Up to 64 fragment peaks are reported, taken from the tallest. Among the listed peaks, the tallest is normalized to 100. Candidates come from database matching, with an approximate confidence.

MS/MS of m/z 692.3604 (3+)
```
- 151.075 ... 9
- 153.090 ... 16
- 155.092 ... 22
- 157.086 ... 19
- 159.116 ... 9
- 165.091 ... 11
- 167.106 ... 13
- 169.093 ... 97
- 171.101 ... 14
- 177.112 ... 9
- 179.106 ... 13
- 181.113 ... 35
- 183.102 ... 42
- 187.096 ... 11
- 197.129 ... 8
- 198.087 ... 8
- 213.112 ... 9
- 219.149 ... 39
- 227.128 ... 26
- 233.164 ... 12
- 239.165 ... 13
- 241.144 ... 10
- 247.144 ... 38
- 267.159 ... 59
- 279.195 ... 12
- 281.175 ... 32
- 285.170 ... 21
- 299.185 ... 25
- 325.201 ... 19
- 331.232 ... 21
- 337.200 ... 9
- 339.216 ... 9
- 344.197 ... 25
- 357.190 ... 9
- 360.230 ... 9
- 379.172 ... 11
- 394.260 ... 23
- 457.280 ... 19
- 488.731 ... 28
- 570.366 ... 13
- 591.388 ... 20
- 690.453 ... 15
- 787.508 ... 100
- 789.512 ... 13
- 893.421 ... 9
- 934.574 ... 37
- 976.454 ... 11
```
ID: VFIM[+15.9949]NSANTM[+15.9949]FPVFILAK
Reliability: probable
Molecular formula: C97H151N21O25S2
Precursor neutral mass: 2074.059 Da
Order taken from the database: V1-F2, M4-N8, T9-M10, F14-I15, L16-K18
Identified fragments:
331.232  y3
591.388  y5
690.453  y6
787.508  y7
394.260  y7(2+)
934.574  y8
247.144  b2
360.230  b3
893.421  b8
976.454  b9-H2O
219.149  a2
344.197  internal FPV
457.280  internal PVFI
570.366  internal PVFIL

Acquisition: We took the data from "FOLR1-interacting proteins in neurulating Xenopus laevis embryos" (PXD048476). Source organism: Xenopus laevis. The study asks how folate receptor 1 (FOLR1) acts during neural tube formation beyond its role in folate transport. FOLR1 was immunoprecipitated from lysates of neurulating Xenopus laevis embryos, and the co-precipitated proteins were identified by LC-MS/MS. Control immunoprecipitations used anti-GFP antibody or normal rabbit IgG. For digestion, trypsin was used. Mass spectrometer: Q Exactive.